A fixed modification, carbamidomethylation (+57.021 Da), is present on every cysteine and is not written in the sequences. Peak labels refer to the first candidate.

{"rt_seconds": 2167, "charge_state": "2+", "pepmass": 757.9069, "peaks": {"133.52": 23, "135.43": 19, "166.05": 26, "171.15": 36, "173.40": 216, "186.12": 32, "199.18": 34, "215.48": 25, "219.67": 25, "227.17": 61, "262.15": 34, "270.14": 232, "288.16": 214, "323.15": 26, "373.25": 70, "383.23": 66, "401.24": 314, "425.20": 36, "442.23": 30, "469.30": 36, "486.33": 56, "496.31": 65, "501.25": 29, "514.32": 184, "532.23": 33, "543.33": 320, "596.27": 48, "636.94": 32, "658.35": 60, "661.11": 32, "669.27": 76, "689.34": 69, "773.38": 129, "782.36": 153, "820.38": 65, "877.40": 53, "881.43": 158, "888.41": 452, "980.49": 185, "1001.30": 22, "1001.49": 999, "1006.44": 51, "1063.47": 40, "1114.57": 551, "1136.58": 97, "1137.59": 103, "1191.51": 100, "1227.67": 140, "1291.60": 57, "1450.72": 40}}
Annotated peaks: 262.15 is y2 +SR | 543.33 is y5 +PAL | 658.35 is y6 +D | 773.38 is y7 +D | 888.41 is y8 +D | 1001.49 is y9 +I | 501.25 is y9(2+) | 1114.57 is y10 +I | 1227.67 is y11 +L | 288.16 is b3 +SSI | 401.24 is b4 +L | 514.32 is b5 +I | 270.14 is b3-H2O | 383.23 is b4-H2O | 496.31 is b5-H2O | 373.25 is a4 | 486.33 is a5 | 199.18 is int IL-CO | 227.17 is int IL
Matches:
1) SSILIIDDDPALSR	near certain, 99%
PTMs: none
Precursor mass error: +0.3 ppm
Matched intensity: 67%
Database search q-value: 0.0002
Taxon: Ferrimicrobium acidiphilum
Measured neutral mass: 1513.799 Da
Order not fixed by the main ion series: S1-I3, P10-L12, S13-R14

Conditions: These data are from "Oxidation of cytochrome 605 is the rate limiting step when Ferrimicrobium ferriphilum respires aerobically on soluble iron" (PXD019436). Species sampled: Ferrimicrobium acidiphilum DSM 19497. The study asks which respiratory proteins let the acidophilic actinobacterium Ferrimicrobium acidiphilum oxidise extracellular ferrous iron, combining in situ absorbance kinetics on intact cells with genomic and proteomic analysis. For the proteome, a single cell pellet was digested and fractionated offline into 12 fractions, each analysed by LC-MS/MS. Sample details: run type: fraction series; strain: DSM 19497; material: cells; fraction: basic reverse phase fraction 07. The proteins underwent trypsin digestion. Tandem mass spectra were obtained on Orbitrap Fusion by means of HCD fragmentation.